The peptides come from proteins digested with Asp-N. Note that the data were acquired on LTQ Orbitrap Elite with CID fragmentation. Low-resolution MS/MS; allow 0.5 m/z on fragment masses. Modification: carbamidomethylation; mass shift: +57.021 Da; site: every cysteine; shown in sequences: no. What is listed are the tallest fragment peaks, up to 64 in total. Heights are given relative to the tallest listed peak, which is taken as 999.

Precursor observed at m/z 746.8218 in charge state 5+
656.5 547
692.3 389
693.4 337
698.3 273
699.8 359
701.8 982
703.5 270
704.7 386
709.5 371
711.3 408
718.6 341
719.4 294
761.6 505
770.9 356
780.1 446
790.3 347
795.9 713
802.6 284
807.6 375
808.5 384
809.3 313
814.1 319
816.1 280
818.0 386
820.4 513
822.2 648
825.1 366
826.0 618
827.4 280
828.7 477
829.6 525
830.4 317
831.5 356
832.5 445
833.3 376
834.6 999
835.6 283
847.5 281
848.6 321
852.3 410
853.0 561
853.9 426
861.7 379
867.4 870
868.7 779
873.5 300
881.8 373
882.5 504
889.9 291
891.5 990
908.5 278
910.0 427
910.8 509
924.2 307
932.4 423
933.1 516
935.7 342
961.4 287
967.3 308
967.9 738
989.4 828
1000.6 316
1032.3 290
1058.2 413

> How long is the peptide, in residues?
Residues: 31.

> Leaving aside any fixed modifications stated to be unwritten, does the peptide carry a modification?
No modification to report.

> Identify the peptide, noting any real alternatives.
DPIRILVKKDELTLEGIKQFYVAVEKEEWKL [99%]

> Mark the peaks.
807.6: b7 | 832.5: y6 | 935.7: b8 | 961.4: y7